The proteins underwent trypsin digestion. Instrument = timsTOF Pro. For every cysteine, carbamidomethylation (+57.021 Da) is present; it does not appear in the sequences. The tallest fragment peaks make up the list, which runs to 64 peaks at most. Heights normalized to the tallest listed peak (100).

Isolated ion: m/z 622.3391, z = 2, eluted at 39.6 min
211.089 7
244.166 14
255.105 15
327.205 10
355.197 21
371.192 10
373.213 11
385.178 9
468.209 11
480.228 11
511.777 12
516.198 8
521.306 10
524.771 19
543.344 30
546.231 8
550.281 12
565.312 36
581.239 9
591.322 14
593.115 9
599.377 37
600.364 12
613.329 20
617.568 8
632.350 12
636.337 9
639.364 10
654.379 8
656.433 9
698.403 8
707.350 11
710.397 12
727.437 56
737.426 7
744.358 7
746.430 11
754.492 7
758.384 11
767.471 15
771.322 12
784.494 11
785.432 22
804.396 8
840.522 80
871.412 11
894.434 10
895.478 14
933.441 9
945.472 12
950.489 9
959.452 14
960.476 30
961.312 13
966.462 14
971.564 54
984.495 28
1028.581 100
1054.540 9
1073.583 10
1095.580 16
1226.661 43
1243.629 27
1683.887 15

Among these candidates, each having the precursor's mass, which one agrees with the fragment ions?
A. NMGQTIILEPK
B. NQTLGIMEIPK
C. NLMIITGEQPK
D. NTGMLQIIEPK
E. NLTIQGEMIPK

It is D, NTGMLQIIEPK. Count of matched b and y ions: 5 for A, 3 for B, 2 for C, 9 for D and 2 for E.

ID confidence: firm, 99%
Assignments: y2 = 244.166 | b3-H2O = 255.105 | y3-H2O = 355.197 | y3 = 373.213 | y10^2+ = 565.312 | y5 = 599.377 | p-H2O^2+ = 613.329 | y6 = 727.437 | b7 = 758.384 | y7 = 840.522 | y8 = 971.564 | y9 = 1028.581